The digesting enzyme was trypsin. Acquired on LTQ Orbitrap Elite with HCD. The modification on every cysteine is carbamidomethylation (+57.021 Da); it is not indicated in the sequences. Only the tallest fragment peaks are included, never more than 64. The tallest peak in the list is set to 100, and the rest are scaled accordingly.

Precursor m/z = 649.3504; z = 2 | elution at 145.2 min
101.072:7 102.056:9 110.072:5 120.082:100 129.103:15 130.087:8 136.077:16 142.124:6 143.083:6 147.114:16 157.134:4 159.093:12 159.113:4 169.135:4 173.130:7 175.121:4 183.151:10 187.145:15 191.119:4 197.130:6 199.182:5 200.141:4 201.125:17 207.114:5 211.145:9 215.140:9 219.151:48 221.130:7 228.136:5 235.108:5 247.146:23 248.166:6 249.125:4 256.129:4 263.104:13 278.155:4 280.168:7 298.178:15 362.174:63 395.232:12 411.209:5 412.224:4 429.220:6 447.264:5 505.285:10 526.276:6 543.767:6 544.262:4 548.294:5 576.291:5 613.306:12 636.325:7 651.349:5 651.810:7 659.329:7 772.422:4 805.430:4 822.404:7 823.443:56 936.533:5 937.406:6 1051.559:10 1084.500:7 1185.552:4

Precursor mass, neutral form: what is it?
By the relation M = (m/z − 1.00728) × 2, M is 1296.686 Da.

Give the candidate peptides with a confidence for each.
  VFDIPLSMFTK (99%)

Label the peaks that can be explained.
120.082 (F immonium), 362.174 (b(3)), 823.443 (y(7)), 219.151 (a(2)), 247.146 (b(2)), 201.125 (int LS), 147.114 (y(1)), 298.178 (int PLS), 129.103 (y(1)-H2O), 263.104 (int FD), 613.306 (y(5)), 395.232 (y(3)), 1051.559 (y(9)), 183.151 (int IP-CO), 211.145 (int IP), 130.087 (y(1)-NH3), 221.130 (int FT-CO), 173.130 (int LS-CO), 280.168 (int PLS-H2O), 526.276 (y(4)), 429.220 (int PLSM), 235.108 (int FD-CO), 576.291 (int PLSMF), 936.533 (y(8)), 805.430 (y(7)-H2O), 772.422 (b(7)), 412.224 (y(7)²⁺), 249.125 (int FT)
Probable second peptide in the scan: ITFDWMGGLMK [z=2] - 215.140 (b(2)), 278.155 (y(2)), 505.285 (y(5)), 636.325 (y(6)), 822.404 (y(7)), 1084.500 (y(9)), 1185.552 (y(10))